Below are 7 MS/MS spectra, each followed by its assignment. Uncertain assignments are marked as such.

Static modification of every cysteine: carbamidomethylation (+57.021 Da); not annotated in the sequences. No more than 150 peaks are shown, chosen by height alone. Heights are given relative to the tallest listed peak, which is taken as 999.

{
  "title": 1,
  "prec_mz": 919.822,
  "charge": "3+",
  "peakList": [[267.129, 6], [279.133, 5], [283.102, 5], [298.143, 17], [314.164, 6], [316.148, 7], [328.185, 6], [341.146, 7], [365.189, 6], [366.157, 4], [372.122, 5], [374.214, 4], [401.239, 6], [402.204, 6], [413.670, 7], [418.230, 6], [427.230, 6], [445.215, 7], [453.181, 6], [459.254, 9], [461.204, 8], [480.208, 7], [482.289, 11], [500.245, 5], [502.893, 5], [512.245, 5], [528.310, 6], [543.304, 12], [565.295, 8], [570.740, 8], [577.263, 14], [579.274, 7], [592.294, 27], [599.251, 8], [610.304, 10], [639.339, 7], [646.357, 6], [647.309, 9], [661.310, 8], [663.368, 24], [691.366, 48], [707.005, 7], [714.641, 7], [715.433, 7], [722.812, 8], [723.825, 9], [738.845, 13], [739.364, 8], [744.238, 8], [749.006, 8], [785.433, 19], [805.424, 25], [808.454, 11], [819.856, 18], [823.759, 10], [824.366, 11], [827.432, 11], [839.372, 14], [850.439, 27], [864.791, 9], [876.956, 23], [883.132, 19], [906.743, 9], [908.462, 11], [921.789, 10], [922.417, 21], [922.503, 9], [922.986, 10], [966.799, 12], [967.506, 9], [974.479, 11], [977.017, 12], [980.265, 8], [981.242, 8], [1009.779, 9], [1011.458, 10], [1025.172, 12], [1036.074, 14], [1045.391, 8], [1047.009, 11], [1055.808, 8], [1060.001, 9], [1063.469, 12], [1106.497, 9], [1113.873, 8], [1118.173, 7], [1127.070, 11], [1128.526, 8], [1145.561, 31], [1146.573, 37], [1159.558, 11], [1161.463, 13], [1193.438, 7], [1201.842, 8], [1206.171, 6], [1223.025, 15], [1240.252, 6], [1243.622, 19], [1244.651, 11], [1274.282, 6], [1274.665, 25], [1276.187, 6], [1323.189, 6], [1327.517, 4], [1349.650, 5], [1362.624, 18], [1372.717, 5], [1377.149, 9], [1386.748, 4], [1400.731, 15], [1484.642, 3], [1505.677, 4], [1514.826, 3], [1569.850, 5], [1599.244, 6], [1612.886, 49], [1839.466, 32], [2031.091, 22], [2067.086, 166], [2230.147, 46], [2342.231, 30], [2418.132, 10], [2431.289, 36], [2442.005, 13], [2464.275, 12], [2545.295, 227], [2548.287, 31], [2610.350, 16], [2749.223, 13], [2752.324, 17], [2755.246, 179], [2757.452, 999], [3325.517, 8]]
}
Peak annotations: 805.424 [y7]; 1145.561 [y10]; 1372.717 [y12]; 2067.086 [y19]; 2230.147 [y20]; 2545.295 [y23]; 328.185 [b3]; 691.366 [b6]; 974.479 [b9]; 1612.886 [b15]; 977.017 [b18++]; 2464.275 [b23]; 1128.526 [y10-NH3]; 663.368 [a6]; 2757.452 [p]; 316.148 [N[Deamidated]SL internal]; 341.146 [PEN internal]; 1146.573 [y10 M+1]
Assignment: LVN[Deamidated]SLYPEGSKPVKVPENPPSMVFK, probable, 85%

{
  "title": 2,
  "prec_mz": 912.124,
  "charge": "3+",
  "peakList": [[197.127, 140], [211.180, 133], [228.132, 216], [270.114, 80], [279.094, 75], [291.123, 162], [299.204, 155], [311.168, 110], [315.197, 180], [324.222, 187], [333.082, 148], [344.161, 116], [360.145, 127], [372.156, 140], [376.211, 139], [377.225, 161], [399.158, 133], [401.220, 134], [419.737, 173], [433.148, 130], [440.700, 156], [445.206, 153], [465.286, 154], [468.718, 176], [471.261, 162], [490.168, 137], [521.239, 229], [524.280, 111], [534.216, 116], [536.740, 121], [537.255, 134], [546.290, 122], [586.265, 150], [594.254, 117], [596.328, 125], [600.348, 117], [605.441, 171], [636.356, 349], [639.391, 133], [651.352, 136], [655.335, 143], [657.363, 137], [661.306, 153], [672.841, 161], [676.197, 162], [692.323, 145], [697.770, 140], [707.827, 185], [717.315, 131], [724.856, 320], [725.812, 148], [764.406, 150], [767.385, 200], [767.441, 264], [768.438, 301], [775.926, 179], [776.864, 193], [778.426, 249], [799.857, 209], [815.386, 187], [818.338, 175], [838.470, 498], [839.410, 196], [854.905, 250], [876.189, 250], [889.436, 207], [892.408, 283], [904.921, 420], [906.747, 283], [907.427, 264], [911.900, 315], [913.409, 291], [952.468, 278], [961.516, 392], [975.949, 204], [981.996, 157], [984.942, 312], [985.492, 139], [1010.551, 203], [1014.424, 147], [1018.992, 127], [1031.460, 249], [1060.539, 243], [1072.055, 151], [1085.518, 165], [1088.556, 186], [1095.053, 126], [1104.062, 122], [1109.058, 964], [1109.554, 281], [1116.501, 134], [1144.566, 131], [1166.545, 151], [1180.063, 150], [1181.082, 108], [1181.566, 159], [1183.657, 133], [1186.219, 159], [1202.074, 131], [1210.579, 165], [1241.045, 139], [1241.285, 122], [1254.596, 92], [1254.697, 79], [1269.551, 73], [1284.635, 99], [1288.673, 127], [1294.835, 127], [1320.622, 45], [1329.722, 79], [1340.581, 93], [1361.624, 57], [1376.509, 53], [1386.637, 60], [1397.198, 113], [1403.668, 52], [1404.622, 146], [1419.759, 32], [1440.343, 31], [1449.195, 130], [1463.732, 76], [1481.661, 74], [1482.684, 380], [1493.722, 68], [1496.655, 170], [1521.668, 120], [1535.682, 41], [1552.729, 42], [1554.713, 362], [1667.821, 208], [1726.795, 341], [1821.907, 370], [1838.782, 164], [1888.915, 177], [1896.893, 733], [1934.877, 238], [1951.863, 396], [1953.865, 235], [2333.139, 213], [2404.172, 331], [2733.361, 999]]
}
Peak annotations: no assignments
Assignment: unknown

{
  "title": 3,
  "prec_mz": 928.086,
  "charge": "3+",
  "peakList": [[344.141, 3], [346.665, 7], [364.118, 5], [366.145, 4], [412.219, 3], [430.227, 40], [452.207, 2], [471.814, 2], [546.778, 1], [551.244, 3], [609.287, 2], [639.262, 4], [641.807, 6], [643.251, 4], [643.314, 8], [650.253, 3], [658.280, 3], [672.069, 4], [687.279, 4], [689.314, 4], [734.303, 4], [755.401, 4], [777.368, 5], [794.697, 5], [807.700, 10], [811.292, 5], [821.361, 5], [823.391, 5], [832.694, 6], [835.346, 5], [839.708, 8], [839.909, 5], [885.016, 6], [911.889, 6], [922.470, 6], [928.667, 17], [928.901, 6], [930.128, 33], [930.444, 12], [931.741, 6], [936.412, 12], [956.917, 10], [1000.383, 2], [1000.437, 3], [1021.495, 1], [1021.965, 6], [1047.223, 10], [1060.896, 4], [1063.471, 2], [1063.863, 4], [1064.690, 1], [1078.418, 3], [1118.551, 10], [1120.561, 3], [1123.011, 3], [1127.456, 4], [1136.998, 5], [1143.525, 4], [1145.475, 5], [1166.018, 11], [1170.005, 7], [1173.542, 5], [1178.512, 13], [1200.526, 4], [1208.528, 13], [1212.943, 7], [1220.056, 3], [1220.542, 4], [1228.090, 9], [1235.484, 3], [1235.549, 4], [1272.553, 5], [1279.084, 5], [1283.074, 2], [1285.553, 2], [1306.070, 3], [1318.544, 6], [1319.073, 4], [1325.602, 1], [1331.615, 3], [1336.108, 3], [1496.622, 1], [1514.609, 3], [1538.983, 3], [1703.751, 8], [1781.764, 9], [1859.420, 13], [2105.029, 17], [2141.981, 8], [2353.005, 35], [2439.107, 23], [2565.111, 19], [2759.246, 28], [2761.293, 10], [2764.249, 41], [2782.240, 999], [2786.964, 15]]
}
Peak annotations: 430.227 [y4]; 755.401 [y7]; 1021.495 [y9]; 1118.551 [y10]; 2439.107 [y21]; 1220.056 [y21++]; 344.141 [b3]; 1235.484 [b11]; 2353.005 [b20]; 2565.111 [b22]; 1283.074 [b22++]; 412.219 [y4-H2O]; 823.391 [y14-NH3++]; 936.412 [y16-NH3++]; 2782.240 [p]
Assignment: IDDPTDSKPEDWDKPEHIPDPDAK with a sodium ion in place of a proton (+21.982 Da) (unlocalised), possible, 40%

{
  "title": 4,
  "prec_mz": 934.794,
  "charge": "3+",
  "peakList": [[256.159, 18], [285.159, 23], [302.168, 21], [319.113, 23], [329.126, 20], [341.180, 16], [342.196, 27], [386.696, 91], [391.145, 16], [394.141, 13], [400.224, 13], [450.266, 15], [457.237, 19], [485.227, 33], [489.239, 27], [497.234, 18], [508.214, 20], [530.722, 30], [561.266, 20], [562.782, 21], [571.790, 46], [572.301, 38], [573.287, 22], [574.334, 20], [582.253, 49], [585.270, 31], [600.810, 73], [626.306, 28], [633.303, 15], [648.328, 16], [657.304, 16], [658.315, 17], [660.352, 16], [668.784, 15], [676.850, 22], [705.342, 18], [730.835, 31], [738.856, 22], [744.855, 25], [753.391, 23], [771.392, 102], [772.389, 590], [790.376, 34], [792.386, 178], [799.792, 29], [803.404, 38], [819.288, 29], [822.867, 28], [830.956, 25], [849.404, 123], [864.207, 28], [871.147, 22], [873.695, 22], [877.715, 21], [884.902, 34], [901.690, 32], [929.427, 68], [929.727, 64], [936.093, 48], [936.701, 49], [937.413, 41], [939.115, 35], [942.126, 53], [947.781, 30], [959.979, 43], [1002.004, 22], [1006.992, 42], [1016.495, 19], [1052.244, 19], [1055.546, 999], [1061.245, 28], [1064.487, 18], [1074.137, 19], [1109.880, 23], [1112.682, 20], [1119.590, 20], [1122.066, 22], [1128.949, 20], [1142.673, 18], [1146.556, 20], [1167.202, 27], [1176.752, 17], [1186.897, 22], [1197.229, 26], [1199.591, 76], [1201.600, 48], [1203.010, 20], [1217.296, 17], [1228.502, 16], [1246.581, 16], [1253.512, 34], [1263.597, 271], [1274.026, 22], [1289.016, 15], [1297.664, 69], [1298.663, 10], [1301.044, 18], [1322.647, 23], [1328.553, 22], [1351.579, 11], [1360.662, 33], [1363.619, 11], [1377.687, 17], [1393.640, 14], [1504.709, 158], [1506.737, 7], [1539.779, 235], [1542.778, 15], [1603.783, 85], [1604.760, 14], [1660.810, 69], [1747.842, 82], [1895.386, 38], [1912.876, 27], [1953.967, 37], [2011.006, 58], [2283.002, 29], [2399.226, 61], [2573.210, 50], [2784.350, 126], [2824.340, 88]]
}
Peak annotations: 489.239 [y4]; 772.389 [y7]; 386.696 [y7++]; 1055.546 [y10]; 571.790 [y11++]; 1199.591 [y12]; 1539.779 [y16]; 1953.967 [y20]; 2011.006 [y21]; 582.253 [b7]; 792.386 [b9]; 849.404 [b10]; 1263.597 [b14]; 1504.709 [b17]; 1603.783 [b18]; 1660.810 [b19]; 1747.842 [b20]; 562.782 [y11-H2O++]; 676.850 [y14-NH3++]; 705.342 [y15-NH3++]; 341.180 [P[Oxidation]GAV internal]; 585.270 [PP[Oxidation]GFP[Oxidation]G internal]
Assignment: GSP[Oxidation]GPP[Oxidation]GPIGPP[Oxidation]GFP[Oxidation]GAVGSP[Oxidation]GLP[Oxidation]GLQGER, unlikely, 35%

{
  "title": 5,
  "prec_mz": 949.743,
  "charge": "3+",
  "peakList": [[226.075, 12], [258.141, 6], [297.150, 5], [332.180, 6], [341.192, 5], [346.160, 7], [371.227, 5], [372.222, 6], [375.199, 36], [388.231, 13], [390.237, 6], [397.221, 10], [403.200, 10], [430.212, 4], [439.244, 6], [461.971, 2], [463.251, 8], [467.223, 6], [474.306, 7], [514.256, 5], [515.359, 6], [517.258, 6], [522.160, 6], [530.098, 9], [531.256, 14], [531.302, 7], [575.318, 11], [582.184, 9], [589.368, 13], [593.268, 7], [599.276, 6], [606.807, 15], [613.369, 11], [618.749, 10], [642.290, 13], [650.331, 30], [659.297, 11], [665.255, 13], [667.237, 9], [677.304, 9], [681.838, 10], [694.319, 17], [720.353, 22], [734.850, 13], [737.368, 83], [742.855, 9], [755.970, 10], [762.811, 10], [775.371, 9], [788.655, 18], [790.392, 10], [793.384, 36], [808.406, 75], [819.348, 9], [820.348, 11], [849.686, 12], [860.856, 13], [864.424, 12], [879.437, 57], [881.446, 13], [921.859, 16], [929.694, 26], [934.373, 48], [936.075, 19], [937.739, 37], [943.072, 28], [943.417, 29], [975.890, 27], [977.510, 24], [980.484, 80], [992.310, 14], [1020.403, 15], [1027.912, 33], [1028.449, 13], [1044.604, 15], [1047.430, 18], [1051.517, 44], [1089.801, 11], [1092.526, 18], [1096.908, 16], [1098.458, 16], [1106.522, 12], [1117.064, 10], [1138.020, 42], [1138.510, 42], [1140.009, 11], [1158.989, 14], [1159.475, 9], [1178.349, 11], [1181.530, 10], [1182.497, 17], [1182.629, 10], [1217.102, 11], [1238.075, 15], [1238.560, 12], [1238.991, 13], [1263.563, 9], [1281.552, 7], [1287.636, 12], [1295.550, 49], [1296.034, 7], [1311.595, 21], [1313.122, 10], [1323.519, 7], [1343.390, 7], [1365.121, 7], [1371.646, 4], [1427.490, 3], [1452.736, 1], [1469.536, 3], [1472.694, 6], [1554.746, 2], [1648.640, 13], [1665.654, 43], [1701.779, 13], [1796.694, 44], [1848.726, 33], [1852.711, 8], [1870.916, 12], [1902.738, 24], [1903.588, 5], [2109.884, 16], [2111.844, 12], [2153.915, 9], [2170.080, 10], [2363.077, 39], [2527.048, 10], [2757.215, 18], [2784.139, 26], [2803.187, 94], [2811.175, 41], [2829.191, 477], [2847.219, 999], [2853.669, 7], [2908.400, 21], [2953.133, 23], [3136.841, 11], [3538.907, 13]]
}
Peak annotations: 650.331 [y6]; 737.368 [y7]; 808.406 [y8]; 879.437 [y9]; 980.484 [y10]; 1051.517 [y11]; 1027.912 [y19++]; 2153.915 [y20]; 1158.989 [y21++]; 1238.991 [y22++]; 1295.550 [y23++]; 258.141 [b2]; 371.227 [b3]; 531.256 [b4]; 694.319 [b5]; 793.384 [b6]; 864.424 [b7]; 977.510 [b8]; 1092.526 [b9]; 1796.694 [b14]; 934.373 [b15++]; 1020.403 [b17++]; 790.392 [y8-H2O]; 517.258 [y11-H2O++]; 1181.530 [y12-NH3]; 1852.711 [y17-H2O]; 677.304 [b5-NH3]; 775.371 [b6-H2O]; 975.890 [b16-H2O++]; 1047.430 [b18-NH3++]; 2847.219 [p]
Assignment: EKLCYVALDFENEM[Oxidation]ATAASSSSLEK, carrying a calcium ion in place of two protons (+37.947 Da) at an undetermined site, probable, 90%

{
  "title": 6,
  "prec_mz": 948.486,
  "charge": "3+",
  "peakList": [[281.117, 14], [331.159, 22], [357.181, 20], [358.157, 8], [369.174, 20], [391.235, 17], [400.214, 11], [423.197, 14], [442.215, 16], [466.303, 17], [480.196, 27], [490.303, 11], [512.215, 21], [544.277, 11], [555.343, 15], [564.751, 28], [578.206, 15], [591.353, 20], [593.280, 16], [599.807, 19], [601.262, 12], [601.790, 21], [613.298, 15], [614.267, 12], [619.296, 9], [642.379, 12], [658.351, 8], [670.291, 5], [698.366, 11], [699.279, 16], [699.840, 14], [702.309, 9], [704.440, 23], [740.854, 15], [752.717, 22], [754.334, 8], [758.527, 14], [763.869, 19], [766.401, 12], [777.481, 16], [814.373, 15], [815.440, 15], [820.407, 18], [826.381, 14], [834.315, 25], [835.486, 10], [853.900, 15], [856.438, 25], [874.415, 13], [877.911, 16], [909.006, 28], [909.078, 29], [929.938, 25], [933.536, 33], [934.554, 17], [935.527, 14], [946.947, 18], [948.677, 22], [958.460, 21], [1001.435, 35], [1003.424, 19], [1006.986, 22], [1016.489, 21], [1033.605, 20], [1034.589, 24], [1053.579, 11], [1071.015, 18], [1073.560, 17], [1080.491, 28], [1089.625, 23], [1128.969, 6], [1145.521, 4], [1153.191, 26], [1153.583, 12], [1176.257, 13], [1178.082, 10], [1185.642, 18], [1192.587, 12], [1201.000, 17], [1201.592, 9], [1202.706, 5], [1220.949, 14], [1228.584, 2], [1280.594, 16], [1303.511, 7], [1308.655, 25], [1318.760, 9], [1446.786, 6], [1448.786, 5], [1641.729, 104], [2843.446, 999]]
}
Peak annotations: 391.235 [y3]; 490.303 [y4]; 591.353 [y5]; 704.440 [y6]; 933.536 [y9]; 1089.625 [y11]; 1202.706 [y12]; 1446.786 [y14]; 601.262 [b6]; 613.298 [b12++]; 763.869 [b15++]; 1641.729 [b16]; 877.911 [b17++]; 826.381 [b8-H2O]; 2843.446 [p]
Assignment: M[Oxidation]VVAS[Dehydrated]DKDGQPVTAEDLGVTGALTVLMK, unlikely, 15% or M[Oxidation]VVASD[Dehydrated]KDGQPVTAEDLGVTGALTVLMK, unlikely, 15% or M[Oxidation]VVASDKD[Dehydrated]GQPVTAEDLGVTGALTVLMK, unlikely, 10%
Too few site-determining ions to place the modification firmly.

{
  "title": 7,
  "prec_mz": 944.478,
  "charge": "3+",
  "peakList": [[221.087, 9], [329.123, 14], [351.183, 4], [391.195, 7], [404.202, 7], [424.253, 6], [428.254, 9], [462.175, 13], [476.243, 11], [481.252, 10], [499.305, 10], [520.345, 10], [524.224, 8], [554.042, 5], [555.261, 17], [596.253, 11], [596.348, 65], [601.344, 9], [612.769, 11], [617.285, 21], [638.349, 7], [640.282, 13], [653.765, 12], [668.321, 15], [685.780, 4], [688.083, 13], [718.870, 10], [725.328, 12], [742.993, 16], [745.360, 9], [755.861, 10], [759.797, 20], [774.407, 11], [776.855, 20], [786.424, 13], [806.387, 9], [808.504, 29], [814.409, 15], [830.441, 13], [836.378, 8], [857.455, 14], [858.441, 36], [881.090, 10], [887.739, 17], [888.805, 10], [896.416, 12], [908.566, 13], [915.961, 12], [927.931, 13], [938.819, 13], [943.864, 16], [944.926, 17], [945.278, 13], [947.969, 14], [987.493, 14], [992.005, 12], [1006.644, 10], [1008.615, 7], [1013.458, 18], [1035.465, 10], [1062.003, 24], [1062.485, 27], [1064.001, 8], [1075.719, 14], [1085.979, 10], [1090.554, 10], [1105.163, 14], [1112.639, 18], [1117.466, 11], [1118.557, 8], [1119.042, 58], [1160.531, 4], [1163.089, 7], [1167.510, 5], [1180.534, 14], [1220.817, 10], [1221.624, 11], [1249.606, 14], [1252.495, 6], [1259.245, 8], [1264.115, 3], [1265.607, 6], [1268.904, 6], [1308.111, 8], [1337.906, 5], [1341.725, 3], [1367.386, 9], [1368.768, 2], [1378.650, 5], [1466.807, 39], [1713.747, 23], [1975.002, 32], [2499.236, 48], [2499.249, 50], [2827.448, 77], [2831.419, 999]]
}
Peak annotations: 428.254 [y4]; 499.305 [y5]; 596.348 [y6]; 808.504 [y8]; 1006.644 [y10]; 1466.807 [y14]; 987.493 [y18++]; 1249.606 [y23++]; 221.087 [b2]; 391.195 [b4]; 617.285 [b6]; 745.360 [b7]; 858.441 [b8]; 1062.003 [b19++]; 1118.557 [b20++]; 830.441 [a8]; 938.819 [p-NH3+++]; 2831.419 [p]
Assignment: GYLGPEQLPDCLKGCDVVVIPAGVPR + a sodium ion in place of a proton (+21.982 Da) (site open), possible, 40%

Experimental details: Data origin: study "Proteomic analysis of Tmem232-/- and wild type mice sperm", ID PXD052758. Sample species: Mus musculus. Protein digestion was performed with trypsin. Acquired on timsTOF Pro. Fragment peaks have been charge-reduced to 1+ wherever their charge could be determined.